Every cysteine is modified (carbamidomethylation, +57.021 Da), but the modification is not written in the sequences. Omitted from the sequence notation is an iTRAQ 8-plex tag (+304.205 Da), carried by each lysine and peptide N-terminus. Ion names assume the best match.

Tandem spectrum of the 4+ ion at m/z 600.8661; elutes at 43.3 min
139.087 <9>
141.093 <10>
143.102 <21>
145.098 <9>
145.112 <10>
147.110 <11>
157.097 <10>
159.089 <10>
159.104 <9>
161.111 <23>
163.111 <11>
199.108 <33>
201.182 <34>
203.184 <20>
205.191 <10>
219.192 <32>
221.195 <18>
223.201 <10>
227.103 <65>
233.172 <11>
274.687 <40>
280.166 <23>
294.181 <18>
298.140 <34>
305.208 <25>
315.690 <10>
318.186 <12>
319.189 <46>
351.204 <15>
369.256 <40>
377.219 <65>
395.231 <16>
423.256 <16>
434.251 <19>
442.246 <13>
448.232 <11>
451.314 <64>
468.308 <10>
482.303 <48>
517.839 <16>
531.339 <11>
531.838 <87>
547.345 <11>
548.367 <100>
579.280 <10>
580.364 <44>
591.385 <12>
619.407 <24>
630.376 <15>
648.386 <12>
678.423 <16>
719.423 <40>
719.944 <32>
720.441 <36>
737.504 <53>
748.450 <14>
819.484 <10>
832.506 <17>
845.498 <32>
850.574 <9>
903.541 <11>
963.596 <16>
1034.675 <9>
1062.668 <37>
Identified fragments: y_1+ +K = 451.314, y_2+ +P = 548.367, y_2++ = 274.687, y_3+ +A = 619.407, y_4+ +E = 748.450, y_5+ +P = 845.498, y_5++ = 423.256, y_11++ = 719.423, b_1+ +K = 737.504, b_1++ = 369.256, b_3+ +PE = 963.596, b_3++ = 482.303, b_4+ +V = 1062.668, b_4++ = 531.838, b_5++ +P = 580.364, b_7++ +PV = 678.423, y_2-NH3+ = 531.339, b_8-H2O++ = 719.944, b_8-NH3++ = 720.441, a_4+ = 1034.675, internal-PE-CO = 199.108, internal-PE = 227.103, internal-VPP = 294.181, internal-PEA = 298.140, intact tag = 305.208
Possible peptides:
* KPEVPPVTVPEAPK	0.99
Modifications: only the fixed ones
Molecular formula: C90[13C]21H186N25[15N]3O29
Monoisotopic mass: 2399.4556 Da
Share of listed intensity explained: 60%
Bonds covered: 10 of 13
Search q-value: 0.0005
Protein match: Titin (A0A480SN35)
Residues the ladder does not order: P2-E3, P6-V7, T8-V9

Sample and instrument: The material is from Sus scrofa domesticus. Conditions of this sample: run type: fraction series; strain: Duroc x Landrace x Large White crossbred; material: longissimus dorsi skeletal muscle; multiplexed diets: control (1.31% lysine), lysine deficiency (0.83% lysine), lysine rescue, pooled reference; fraction: 14. Digestion of the proteins employed trypsin. How were the spectra acquired? On Orbitrap Fusion, using HCD.